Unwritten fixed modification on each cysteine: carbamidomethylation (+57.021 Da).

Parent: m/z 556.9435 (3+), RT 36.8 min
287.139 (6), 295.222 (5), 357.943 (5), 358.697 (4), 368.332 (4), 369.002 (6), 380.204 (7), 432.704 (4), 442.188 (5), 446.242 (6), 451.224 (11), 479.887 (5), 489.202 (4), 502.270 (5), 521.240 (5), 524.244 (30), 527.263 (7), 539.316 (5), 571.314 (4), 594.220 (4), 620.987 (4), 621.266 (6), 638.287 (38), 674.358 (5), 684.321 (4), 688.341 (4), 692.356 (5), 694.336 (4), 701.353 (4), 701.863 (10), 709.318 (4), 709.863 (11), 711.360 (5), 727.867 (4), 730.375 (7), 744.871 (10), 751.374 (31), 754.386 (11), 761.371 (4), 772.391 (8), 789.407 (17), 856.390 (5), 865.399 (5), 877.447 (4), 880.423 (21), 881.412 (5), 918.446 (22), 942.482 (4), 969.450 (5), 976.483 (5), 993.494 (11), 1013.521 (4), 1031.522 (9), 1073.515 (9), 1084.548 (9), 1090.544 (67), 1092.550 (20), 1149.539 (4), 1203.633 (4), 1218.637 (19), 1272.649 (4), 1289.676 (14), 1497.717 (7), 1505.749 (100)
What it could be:
  YSEAKPIELNYGER	0.99
Mods: none; Elemental formula: C74H113N19O25; Precursor error: -4.1 ppm; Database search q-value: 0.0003; Observed mass: 1667.809 Da
What each peak is: y13 at 1505.749; y9 at 1090.544; y5 at 638.287; y6 at 751.374; y4 at 524.244; b8 at 918.446; y7 at 880.423; y10 at 1218.637; b7 at 789.407; y11 at 1289.676; y8 at 993.494; y12(2+) at 709.863; y13-NH3(2+) at 744.871; b9 at 1031.522; y9-NH3 at 1073.515; b7-NH3 at 772.391; PIELNY internal at 730.375; y5-NH3 at 621.266; y12-NH3(2+) at 701.353; b9-H2O at 1013.521; y11-NH3 at 1272.649

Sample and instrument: The peptides result from digestion with trypsin. Instrument used: timsTOF Pro.